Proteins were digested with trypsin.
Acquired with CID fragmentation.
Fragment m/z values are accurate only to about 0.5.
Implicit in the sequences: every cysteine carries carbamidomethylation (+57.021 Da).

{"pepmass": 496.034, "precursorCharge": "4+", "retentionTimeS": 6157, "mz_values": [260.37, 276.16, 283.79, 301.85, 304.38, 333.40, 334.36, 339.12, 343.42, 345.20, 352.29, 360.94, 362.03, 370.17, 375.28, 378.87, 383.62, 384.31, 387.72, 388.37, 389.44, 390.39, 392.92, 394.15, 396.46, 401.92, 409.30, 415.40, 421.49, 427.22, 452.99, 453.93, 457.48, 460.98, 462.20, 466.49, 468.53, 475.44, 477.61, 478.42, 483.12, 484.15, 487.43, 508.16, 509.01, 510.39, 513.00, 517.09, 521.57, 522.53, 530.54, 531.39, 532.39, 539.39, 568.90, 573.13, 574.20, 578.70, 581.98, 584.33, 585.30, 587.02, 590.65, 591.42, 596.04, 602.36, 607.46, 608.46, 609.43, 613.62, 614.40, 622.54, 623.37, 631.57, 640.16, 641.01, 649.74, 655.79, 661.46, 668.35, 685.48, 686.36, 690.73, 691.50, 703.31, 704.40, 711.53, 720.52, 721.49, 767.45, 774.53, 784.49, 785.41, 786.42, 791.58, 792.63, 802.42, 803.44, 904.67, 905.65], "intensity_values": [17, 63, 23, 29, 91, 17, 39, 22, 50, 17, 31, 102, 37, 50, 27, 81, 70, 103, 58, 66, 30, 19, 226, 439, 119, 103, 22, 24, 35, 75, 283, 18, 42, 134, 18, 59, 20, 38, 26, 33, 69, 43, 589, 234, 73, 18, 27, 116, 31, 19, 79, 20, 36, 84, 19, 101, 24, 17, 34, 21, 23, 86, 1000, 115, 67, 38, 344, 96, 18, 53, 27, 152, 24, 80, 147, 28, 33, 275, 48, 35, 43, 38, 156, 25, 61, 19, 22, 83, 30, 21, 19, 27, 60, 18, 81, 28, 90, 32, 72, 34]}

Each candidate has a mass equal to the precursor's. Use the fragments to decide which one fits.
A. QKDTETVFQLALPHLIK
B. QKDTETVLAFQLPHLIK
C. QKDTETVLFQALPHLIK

Answer: A
The b and y ion matches total 29 for A, 21 for B and 24 for C.

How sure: 0.99
Fragment ions:
590.65  y10^2+
394.15  y10^3+
607.46  y5
452.99  y8^2+
690.73  y12^2+
622.54  b11-18^2+
640.16  y11^2+
460.98  y12^3+
396.46  y7^2+
517.09  y9^2+
401.92  b7^2+
360.94  y6^2+
608.46  y5 13C
304.38  y5^2+
802.42  b7
587.02  b10-18^2+
539.39  b9^2+
720.52  y6
791.58  y7
904.67  y8
703.31  b6
602.36  b5
905.65  y8 13C
803.44  b7 13C
721.49  y6 13C
792.63  y7 13C
704.40  b6 13C